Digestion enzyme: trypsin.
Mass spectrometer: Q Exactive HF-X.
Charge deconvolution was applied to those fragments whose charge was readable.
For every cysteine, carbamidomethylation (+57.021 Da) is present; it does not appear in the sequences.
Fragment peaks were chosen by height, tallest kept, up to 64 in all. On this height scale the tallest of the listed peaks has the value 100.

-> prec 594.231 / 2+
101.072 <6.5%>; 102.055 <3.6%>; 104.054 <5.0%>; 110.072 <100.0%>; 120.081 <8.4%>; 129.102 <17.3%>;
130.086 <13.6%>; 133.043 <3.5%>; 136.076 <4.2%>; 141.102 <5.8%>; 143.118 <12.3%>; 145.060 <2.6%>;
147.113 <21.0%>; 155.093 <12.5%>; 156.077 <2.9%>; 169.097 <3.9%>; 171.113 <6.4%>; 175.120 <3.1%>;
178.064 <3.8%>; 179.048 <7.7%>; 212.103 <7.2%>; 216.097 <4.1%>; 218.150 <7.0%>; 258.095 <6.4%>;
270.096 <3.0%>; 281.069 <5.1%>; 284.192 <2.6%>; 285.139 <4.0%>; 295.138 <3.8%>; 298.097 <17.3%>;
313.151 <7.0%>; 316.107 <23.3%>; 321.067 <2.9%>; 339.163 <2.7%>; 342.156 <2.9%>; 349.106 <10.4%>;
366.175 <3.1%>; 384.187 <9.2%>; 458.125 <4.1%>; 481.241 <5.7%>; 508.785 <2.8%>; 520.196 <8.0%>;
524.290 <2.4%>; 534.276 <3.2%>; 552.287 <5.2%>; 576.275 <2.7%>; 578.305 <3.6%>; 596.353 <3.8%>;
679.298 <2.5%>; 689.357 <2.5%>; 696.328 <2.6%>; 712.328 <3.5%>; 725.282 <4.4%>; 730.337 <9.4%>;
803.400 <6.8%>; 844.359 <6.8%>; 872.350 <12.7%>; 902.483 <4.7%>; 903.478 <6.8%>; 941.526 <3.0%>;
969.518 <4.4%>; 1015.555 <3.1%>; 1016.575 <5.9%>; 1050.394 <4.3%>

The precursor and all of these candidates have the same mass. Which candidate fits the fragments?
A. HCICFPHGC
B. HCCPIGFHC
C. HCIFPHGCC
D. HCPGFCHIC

The answer is B.

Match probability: 99%
Fragment annotation:
y1+	179.048
y2+	316.107
y4+	520.196
y6+	730.337
y8+	1050.394
b2+	298.097
b3+	458.125
b6+	725.282
b7+	872.350
a7+	844.359
internal IG-CO	143.118
internal IG	171.113
internal CC	321.067
internal GFH	342.156
Imm-H	110.072
Imm-F	120.081
Imm-C(cam)	133.043